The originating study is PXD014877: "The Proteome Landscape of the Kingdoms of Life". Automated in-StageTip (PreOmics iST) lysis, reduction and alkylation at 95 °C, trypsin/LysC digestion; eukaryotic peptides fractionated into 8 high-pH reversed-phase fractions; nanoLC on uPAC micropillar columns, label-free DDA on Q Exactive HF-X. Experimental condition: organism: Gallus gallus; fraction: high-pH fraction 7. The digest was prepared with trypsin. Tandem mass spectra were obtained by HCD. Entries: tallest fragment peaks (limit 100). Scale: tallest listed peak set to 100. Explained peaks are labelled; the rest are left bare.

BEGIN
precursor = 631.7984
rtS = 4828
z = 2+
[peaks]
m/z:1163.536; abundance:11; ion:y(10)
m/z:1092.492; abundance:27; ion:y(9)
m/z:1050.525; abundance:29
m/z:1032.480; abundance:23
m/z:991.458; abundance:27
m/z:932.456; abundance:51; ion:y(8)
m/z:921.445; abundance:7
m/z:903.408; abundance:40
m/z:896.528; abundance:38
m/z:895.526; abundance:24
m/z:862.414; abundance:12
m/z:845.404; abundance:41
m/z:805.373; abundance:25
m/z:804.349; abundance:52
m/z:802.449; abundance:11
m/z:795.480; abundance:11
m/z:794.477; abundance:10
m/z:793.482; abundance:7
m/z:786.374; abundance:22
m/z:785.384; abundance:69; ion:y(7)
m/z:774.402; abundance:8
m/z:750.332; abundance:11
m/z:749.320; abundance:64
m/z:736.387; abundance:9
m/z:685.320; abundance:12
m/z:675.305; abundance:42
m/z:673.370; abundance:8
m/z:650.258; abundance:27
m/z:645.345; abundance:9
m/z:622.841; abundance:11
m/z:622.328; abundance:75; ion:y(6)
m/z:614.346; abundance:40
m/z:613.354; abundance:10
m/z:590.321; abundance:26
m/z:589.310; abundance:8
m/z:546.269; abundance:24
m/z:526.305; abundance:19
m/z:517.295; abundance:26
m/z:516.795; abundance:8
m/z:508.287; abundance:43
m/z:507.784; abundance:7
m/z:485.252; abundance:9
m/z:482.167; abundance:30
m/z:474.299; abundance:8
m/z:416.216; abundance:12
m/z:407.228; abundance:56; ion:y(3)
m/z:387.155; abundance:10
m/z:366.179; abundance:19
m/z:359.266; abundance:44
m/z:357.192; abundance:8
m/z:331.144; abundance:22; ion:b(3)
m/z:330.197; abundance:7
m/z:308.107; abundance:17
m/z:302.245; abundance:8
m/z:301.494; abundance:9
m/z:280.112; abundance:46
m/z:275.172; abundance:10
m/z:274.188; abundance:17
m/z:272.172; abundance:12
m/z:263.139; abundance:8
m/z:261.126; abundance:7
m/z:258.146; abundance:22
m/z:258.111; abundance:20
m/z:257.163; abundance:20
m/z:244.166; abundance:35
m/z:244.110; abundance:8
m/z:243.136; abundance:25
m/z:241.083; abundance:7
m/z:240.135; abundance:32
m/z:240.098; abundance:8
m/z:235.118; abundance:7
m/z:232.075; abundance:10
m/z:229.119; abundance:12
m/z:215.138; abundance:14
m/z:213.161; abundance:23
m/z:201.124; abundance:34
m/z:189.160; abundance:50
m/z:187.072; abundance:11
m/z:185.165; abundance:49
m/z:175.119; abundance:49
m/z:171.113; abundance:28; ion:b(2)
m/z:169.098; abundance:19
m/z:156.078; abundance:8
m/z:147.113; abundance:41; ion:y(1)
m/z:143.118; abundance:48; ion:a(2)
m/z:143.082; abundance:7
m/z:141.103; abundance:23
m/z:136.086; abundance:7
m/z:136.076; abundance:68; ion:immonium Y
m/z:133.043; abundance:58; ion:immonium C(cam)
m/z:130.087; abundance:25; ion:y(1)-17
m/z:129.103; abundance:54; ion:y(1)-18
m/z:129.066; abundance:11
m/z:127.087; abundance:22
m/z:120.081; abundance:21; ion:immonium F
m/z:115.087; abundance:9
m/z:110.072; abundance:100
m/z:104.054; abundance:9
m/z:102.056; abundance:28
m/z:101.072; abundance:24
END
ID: VAC(+57.02)FYGGTPYK
Assignment confidence: near certain
Chemical formula: C59H83N13O16S
Precursor error: +1.7 ppm
Intensity explained: 27%
Peptide ends: one end was not made by the enzyme
Residues whose order the peaks leave open: G6-T8, P9-Y10